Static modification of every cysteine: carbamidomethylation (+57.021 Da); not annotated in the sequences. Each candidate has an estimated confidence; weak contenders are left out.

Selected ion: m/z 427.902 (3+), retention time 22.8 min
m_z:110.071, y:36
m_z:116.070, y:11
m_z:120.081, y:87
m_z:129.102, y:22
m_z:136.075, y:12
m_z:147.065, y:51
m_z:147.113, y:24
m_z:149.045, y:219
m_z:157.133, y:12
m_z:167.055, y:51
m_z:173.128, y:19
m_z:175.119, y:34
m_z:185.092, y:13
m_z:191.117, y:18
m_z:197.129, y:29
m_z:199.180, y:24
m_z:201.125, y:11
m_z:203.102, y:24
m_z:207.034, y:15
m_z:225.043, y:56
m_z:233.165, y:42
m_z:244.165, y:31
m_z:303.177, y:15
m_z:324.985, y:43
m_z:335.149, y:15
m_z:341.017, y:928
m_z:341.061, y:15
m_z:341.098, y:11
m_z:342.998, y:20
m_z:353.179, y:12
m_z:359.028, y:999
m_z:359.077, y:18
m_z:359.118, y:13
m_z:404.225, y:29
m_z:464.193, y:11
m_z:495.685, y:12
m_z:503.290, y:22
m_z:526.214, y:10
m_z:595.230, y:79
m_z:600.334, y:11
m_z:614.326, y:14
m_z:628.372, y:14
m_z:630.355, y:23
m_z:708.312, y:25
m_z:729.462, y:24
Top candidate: AFVQHVLENPK (0.90)
Formula: C59H92N16O16 | Explained intensity: 8% | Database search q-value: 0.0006 | Species: Bos taurus
Ion assignments: {"120.08": "imm F", "110.07": "imm H", "244.17": "y2", "404.23": "y10+++", "147.11": "y1", "129.10": "y1-H2O", "191.12": "a2", "600.33": "y5"}

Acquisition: This one is from Bos taurus. Sample conditions: strain: Holstein; material: rumen epithelium. The peptides result from digestion with trypsin. Fragmentation by HCD; spectra measured on Q Exactive HF.